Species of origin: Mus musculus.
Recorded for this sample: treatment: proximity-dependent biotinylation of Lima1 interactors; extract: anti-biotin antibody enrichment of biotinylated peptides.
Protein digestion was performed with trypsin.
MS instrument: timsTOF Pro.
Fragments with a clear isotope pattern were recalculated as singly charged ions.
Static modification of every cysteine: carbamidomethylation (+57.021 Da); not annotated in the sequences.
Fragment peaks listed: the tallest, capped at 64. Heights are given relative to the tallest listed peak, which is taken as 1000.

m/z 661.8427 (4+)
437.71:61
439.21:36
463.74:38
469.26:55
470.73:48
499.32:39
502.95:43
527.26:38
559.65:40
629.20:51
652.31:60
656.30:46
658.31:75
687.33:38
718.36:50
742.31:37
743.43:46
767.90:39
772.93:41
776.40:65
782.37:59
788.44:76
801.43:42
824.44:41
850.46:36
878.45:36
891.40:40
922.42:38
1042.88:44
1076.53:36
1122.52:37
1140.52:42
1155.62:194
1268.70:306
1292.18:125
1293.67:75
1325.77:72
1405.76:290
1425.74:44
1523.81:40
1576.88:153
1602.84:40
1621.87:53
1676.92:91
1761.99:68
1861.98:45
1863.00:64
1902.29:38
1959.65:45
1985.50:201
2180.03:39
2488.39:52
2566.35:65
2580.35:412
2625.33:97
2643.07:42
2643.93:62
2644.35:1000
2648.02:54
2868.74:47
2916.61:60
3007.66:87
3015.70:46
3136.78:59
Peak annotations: y10 at 1155.62 | y11 +L at 1268.70 | y12 +H at 1405.76 | y12^3 at 469.26 | y14^2 +AV at 788.44 | y15 +T at 1676.92 | y15^3 at 559.65 | y16 +W at 1863.00 | b6 at 782.37 | b9 +WTA at 1140.52 | b6-CH4SO at 718.36 | b9-CH4SO at 1076.53 | b9-H2O at 1122.52 | b12-CH4SO at 1425.74 | a3 at 439.21 | p at 2644.35
Plausible peptides:
* YRM(ox)PFAWTAVHLANIVSRPQDR (fairly high, 90%)
PTMs: oxidation on M3; Measured neutral mass: 2643.342 Da